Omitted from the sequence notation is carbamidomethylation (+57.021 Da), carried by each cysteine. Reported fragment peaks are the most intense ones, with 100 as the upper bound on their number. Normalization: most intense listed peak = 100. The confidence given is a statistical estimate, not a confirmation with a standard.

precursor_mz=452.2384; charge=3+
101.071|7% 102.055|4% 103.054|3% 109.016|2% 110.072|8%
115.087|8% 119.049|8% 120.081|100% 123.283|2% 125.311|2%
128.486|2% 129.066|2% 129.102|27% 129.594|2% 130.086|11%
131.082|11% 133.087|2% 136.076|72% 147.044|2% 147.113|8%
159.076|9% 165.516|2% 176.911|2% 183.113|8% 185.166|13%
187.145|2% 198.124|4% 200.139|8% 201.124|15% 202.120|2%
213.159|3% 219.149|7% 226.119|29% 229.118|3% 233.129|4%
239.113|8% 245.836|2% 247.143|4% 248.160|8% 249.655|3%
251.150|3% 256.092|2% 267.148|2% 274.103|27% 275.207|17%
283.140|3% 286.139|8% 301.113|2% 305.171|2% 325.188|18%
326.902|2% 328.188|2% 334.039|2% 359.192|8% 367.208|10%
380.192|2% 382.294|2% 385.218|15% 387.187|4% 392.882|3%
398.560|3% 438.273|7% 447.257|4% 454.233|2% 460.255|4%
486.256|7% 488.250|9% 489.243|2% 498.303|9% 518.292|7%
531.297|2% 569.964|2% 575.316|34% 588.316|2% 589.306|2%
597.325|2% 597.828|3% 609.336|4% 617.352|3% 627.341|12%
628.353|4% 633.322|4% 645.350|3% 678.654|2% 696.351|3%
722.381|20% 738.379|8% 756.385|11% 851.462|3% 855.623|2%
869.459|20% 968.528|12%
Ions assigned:
ion	m/z
y1	147.113
y2	275.207
y4	447.257
y5	518.292
y6	575.316
y7	722.381
y8	869.459
y9	968.528
y12(2+)	627.341
b2	159.076
b3	274.103
b4	387.187
b5	486.256
b6	633.322
y1-H2O	129.102
y1-NH3	130.086
y2-NH3(2+)	129.594
b3-H2O	256.092
a2	131.082
a4	359.192
internal GA-CO	101.071
internal GA	129.066
internal IV-CO	185.166
internal DI-CO	201.124
internal IV	213.159
internal VF-CO	219.149
internal DI	229.118
internal VF	247.143
internal GDI	286.139
internal GAGD	301.113
internal DIV	328.188
immonium F	120.081
Likeliest peptide: TGDIVFFGAGDKK [firm]
Monoisotopic mass: 1353.6929 Da
Mass error: +0.4 ppm
From protein: Aspartate--tRNA(Asp/Asn) ligase (aspS, A0A2T6SKF6)
Residues: 385-397
Precursor neutral mass: 1353.693 Da
Residues the ladder does not order: G10-D11
Another precursor seems to contribute: YPQVLEEIHTK, 3+, precursor 452.91. Ions: y2 248.160, y3 385.218, b4 488.250, y4 498.303, y6 756.385

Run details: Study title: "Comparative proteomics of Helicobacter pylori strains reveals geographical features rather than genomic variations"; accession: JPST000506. Conditions of this sample: organism: Helicobacter pylori. Protein cleavage by trypsin.